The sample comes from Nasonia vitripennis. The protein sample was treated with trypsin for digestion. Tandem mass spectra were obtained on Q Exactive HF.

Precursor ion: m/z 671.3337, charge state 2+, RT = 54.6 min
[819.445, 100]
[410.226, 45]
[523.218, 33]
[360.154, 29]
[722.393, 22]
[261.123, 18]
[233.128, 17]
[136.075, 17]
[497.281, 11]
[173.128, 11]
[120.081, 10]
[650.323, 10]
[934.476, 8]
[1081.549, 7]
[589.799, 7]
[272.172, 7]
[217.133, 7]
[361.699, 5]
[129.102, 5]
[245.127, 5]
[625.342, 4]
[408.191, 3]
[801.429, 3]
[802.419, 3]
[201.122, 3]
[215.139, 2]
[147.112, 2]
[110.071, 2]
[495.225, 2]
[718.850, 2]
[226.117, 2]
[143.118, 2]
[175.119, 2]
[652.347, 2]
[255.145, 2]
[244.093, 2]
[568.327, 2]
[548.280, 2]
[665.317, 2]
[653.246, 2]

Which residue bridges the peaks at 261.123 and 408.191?
Subtraction gives 147.068, which matches the residue mass of phenylalanine (F) (147.068).

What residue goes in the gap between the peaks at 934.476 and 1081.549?
Gap 147.073: phenylalanine (F), residue mass 147.068.

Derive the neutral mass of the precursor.
1340.653 Da, which is the difference m/z − 1.00728 multiplied by 2.

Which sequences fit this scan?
{"YPFDPPGAPGAPR": 0.99}

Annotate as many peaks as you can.
| m/z | ion |
|---|---|
| 120.081 | immonium F |
| 136.075 | immonium Y |
| 175.119 | y1 |
| 217.133 | internal PF-CO |
| 226.117 | internal PGA |
| 233.128 | a2 |
| 245.127 | internal PF |
| 255.145 | y2-NH3 |
| 261.123 | b2 |
| 272.172 | y2 |
| 360.154 | internal PFD |
| 361.699 | y8++ |
| 408.191 | b3 |
| 410.226 | y9++ |
| 495.225 | a4 |
| 497.281 | y5 |
| 523.218 | b4 |
| 589.799 | y12++ |
| 625.342 | y7 |
| 722.393 | y8 |
| 802.419 | y9-NH3 |
| 819.445 | y9 |
| 934.476 | y10 |
| 1081.549 | y11 |

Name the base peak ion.
m/z: 819.445 | Ion: y9 | Description: the last 9 residues (PPGAPGAPR), charge 1+

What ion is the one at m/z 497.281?
The signal at m/z 497.281 corresponds to y5, namely the last 5 residues (PGAPR), charge 1+.